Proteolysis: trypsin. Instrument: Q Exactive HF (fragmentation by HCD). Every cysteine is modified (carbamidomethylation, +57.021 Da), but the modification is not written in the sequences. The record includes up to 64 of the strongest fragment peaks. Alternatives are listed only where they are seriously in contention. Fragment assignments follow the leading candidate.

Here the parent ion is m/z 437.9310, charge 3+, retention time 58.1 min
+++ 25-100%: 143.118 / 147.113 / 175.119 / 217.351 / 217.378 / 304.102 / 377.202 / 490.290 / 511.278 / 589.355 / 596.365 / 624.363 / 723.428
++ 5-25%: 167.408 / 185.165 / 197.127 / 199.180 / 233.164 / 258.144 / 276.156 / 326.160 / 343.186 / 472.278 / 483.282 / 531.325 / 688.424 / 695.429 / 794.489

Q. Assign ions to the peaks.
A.
y1	147.11
y2-H2O	258.14
y2	276.16
b2-NH3	326.16
b2	343.19
y3	377.20
y4-H2O	472.28
a4	483.28
y4	490.29
b4	511.28
y5	589.36
a5	596.37
b5	624.36
y6	688.42
b6	723.43

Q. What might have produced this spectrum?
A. WRPALVVLTEK
Confidence: 99%
Alternatives: none found

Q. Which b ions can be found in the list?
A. b2, b4, b5 and b6.